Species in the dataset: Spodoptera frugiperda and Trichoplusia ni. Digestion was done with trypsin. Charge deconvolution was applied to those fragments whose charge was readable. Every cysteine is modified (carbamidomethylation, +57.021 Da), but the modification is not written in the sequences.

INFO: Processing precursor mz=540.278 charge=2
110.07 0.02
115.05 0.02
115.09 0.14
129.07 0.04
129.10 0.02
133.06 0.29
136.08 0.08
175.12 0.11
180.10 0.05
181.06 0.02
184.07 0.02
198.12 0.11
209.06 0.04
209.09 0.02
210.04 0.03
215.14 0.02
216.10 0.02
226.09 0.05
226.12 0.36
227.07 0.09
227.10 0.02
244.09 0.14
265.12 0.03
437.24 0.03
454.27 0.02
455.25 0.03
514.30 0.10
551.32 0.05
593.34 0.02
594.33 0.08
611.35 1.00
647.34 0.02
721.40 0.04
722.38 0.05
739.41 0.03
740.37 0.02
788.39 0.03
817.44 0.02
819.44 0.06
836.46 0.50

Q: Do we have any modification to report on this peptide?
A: No, there is none to report.

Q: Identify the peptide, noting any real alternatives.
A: DQPQPPLER (0.99)

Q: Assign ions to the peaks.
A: 611.35 [y5+], 836.46 [y7+], 226.12 [int QP], 244.09 [b2+], 175.12 [y1+], 198.12 [int QP-CO], 514.30 [y4+], 227.07 [b2-NH3+], 594.33 [y5-NH3+], 819.44 [y7-NH3+], 722.38 [y6-NH3+], 226.09 [b2-H2O+], 721.40 [y6-H2O+], 739.41 [y6+], 437.24 [int PPLE], 593.34 [y5-H2O+], 216.10 [a2+]

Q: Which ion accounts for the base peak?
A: Peak m/z 611.35 -> y5+: the last 5 residues (PPLER), charge 1+.

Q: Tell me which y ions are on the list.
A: y1, y4, y5, y6 and y7.